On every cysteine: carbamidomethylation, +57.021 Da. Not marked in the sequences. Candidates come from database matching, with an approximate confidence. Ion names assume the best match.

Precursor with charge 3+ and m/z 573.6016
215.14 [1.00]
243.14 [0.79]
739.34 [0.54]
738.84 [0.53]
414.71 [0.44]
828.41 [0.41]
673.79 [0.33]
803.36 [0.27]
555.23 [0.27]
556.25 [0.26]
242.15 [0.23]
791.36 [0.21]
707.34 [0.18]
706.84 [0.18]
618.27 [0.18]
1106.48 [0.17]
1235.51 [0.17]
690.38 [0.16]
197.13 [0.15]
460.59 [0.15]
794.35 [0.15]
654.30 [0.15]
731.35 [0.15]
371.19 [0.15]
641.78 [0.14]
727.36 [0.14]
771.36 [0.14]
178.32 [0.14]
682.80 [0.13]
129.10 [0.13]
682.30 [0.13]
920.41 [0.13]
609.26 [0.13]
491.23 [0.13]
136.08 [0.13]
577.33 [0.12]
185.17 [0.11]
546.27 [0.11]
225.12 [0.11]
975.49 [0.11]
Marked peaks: y1-H2O = 129.10 | a2 = 215.14 | b2-H2O = 225.12 | internal LQ = 242.15 | b2 = 243.14 | internal ELQ = 371.19 | y4-CH4SO = 491.23 | y4 = 555.23 | y9-H2O++ = 609.26 | y9++ = 618.27 | y5 = 654.30 | y10-NH3++ = 673.79 | y10++ = 682.30 | y10++ isotope = 682.80 | y11-CH4SO++ = 706.84 | y11-CH4SO++ isotope = 707.34 | y6-CH4SO = 727.36 | y11++ = 738.84 | y11++ isotope = 739.34 | y12-CH4SO++ = 771.36 | y6 = 791.36 | y12-H2O++ = 794.35 | y12++ = 803.36 | y7 = 920.41 | y8 = 1106.48
Peptide candidates:
1. IELQEWEHVTCM(ox)K (secure)
Modifications: oxidation on M12 | Monoisotopic mass: 1717.7804 Da | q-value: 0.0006 | Protein: Cleavage and polyadenylation specificity factor subunit 1 (CPSF1, Q10570) | Protein positions: 1092-1104 | Neutral mass: 1717.783 Da | Residues whose order the peaks leave open: T10-K13

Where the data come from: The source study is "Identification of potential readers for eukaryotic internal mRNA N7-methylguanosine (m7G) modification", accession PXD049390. The sample originates from Homo sapiens. Experimental condition: strain: HepG2; material: cell lysate; extract: biotinylated RNA probe streptavidin pull-down; fraction: gel band 02. The enzyme used for digestion was trypsin. MS used: Orbitrap Fusion Lumos.